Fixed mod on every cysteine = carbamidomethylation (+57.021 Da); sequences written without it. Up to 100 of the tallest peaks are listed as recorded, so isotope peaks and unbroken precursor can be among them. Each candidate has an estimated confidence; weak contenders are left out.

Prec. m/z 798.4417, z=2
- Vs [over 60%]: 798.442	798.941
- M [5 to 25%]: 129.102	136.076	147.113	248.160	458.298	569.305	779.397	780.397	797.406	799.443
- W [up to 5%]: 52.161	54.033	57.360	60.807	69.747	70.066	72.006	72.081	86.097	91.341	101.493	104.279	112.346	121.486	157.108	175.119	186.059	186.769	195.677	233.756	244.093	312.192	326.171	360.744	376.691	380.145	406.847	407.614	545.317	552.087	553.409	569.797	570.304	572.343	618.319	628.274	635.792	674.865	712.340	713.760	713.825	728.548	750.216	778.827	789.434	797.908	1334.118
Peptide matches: {"RPLSDTPSAVNPLTK": "90%"}
Modifications: none; Theoretical neutral mass: 1594.8679 Da; Mass error: +0.6 ppm; Share of listed intensity explained: 68%; Bonds covered: 6 of 14; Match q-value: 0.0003; Protein match: Endoplasmic reticulum protein (CNAG_02473, J9VLK3); Location: 39-53; Taxon: Cryptococcus neoformans; Precursor neutral mass: 1594.869 Da; Residues the ladder does not order: R1-D5, T6-V10
Peak annotations:
70.066,imm(P)
72.081,imm(V)
86.097,imm(L/I)
129.102,y1-H2O
147.113,y1
248.160,y2
312.192,int PLT
458.298,y4
569.305,b5
569.797,b11²⁺
570.304,b11²⁺+i
572.343,y5
618.319,b12²⁺
674.865,b13²⁺
789.434,precursor-H2O²⁺
798.442,precursor²⁺
798.941,precursor²⁺+i
799.443,precursor²⁺+2i

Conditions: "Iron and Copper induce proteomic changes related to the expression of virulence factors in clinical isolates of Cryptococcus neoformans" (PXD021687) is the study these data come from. The sample derives from Cryptococcus neoformans VNI. The study asks how combined iron and copper exposure changes the cytoplasmic proteome of two clinical isolates of Cryptococcus neoformans var. grubii VNI with high and low pathogenicity. Each isolate was grown in minimal medium with or without 50 µM iron plus 500 µM copper, in four biological replicates, and the conditions were compared by label-free quantitative proteomics. Experimental condition: strain: clinical isolate 2807 (VNI); material: cytoplasmic protein extract of yeast cells; medium: minimal medium. The protease used was trypsin. For these measurements the instrument was Q Exactive HF.